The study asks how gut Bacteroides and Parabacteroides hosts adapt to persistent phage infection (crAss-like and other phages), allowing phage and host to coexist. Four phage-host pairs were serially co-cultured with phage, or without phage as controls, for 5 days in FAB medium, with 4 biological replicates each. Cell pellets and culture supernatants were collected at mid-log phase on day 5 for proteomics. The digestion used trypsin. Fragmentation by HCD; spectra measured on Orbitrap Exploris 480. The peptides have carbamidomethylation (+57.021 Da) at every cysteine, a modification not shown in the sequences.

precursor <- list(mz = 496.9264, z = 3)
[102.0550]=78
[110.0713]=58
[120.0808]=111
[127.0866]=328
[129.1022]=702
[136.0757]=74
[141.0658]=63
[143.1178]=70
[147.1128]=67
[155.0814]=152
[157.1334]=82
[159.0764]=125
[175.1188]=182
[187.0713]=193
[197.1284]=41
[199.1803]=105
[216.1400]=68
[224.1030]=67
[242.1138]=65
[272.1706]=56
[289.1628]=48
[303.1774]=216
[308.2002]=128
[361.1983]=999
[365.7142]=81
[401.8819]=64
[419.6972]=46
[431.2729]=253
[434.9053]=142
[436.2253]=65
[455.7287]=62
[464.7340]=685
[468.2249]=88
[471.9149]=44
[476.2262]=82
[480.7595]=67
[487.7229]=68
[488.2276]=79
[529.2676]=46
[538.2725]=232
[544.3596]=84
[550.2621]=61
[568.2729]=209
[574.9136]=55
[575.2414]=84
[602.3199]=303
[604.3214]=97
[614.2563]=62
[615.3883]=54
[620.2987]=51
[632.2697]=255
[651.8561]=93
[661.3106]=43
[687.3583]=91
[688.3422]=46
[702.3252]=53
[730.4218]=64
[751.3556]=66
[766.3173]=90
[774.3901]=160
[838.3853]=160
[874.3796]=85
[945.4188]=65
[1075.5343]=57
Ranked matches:
  GEVKDTEDALKGAR (prob. 99%)
Modified residues: none; Molecular formula: C61H105N19O24; Theoretical neutral mass: 1487.7580 Da; Explained intensity: 31%; Backbone bonds with an ion: 10 of 13; Source protein: RNA-binding transcriptional accessory protein (DWX27_06815, A0A412PC47); Residues: 147-160; Organism: Bacteroides intestinalis; Measured neutral mass: 1487.757 Da
Matched peaks: 175.1188 -> y(1); 303.1774 -> y(3); 431.2729 -> y(4); 216.1400 -> y(4)(2+); 544.3596 -> y(5); 615.3883 -> y(6); 308.2002 -> y(6)(2+); 730.4218 -> y(7); 365.7142 -> y(7)(2+); 480.7595 -> y(9)(2+); 1075.5343 -> y(10); 538.2725 -> y(10)(2+); 602.3199 -> y(11)(2+); 401.8819 -> y(11)(3+); 651.8561 -> y(12)(2+); 434.9053 -> y(12)(3+); 187.0713 -> b(2); 529.2676 -> b(5); 874.3796 -> b(8); 945.4188 -> b(9); 159.0764 -> a(2); 102.0550 -> Imm-E